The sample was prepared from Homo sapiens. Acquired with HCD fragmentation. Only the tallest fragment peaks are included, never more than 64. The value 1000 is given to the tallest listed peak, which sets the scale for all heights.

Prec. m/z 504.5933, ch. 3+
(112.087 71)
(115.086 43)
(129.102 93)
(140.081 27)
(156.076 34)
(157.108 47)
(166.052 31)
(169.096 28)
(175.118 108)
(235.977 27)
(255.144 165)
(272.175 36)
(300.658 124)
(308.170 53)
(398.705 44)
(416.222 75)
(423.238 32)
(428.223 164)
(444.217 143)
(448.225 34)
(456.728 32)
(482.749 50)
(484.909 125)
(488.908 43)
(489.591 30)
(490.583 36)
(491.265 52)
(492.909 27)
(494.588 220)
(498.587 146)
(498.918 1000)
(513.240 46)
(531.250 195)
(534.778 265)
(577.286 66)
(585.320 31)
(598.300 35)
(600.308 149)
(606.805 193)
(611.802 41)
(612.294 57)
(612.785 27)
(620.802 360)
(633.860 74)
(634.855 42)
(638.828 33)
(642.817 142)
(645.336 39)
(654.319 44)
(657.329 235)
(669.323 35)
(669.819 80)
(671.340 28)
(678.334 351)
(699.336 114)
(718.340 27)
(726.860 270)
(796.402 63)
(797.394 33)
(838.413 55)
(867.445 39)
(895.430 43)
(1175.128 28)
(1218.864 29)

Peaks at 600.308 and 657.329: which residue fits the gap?
Between the peaks lies a gap of 57.021, matching glycine (G), for which the residue mass is 57.021.

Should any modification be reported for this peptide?
Nope.

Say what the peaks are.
{"498.918": "p-NH3+++", "620.802": "b13++", "678.334": "y14++", "534.778": "y11++", "657.329": "y7+", "531.250": "b5+", "255.144": "y2-NH3+", "428.223": "b8++", "600.308": "y6+", "498.587": "p-H2O+++", "444.217": "b4+", "642.817": "y13++", "300.658": "y6++", "699.336": "b7+", "175.118": "y1+", "669.819": "y14-NH3++", "416.222": "y4+", "112.087": "R-NH3 immonium", "577.286": "b12++", "796.402": "y8-NH3+", "612.294": "b13-NH3++", "838.413": "b8-NH3+", "491.265": "y10++", "482.749": "y10-NH3++", "157.108": "y1-H2O+", "513.240": "b5-H2O+", "398.705": "y8-NH3++", "895.430": "b9-NH3+", "611.802": "b13-H2O++", "867.445": "y9-NH3+", "272.175": "y2+", "669.323": "b14++", "448.225": "b9-NH3++", "456.728": "b9++", "169.096": "internal PA", "671.340": "a7+"}

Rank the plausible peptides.
RASESPARGPSGSPR
Certainty: near certain

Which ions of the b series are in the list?
b4, b5, b7, b8, b9, b12, b13 and b14.